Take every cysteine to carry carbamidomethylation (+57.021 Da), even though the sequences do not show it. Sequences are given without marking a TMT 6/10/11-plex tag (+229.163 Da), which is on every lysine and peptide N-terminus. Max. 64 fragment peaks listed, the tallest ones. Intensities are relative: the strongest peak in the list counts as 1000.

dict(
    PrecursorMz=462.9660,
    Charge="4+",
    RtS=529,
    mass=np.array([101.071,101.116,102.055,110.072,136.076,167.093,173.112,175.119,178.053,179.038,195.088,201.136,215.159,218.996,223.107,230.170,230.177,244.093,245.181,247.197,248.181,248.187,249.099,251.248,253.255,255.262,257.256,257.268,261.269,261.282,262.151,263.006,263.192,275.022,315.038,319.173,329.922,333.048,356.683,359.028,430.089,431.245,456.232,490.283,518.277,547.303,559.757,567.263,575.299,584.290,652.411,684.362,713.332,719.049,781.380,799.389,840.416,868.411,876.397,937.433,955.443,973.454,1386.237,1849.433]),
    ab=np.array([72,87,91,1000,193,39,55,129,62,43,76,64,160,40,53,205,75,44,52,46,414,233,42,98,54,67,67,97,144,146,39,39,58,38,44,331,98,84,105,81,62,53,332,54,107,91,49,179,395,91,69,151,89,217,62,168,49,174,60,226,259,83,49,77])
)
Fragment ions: 175.119 (y1); 262.151 (y2); 319.173 (y3); 456.232 (y4); 584.290 (y5); 713.332 (y6); 876.397 (y7); 431.245 (b3); 518.277 (b4); 575.299 (b5); 356.683 (b6 2+); 799.389 (b7); 973.454 (b9); 567.263 (y5-NH3); 781.380 (b7-H2O); 868.411 (b8-H2O); 955.443 (b9-H2O); 559.757 (b10-H2O 2+); 490.283 (a4); 547.303 (a5); 167.093 (int. GH-CO); 195.088 (int. GH); 101.071 (immonium Q); 102.055 (immonium E); 110.072 (immonium H); 136.076 (immonium Y); 230.170 (whole tag)
Rank 1: GSGSGHSSSYEQHGSR (near certain)
Error: -0.0 ppm; Matched intensity: 56%; Protein: Hornerin (HRNR, Q86YZ3); Termini: one end was not made by the enzyme; Order not shown by the fragments: G1-G3

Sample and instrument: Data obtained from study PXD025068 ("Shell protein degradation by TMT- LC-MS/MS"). Sample from Spondylus gaederopus. The study examines how mineral-bound (intracrystalline) proteins from the Spondylus gaederopus mollusc shell degrade. Shell powder was artificially aged by heating at 110 °C for 0 to 240 h. The time points were labelled with TMT 11-plex and pooled into one run to follow degradation and find peptide bonds prone to hydrolysis. Sample conditions: material: shell powder; extract: intracrystalline proteins, acid-soluble and acid-insoluble matrix combined; treatment: artificial ageing by heating at 110 °C; tmt channels: heating times 0, 1, 2, 4, 8, 16, 24, 48, 96, 240 h plus blank. The peptides result from digestion with trypsin. The instrument was Q Exactive HF.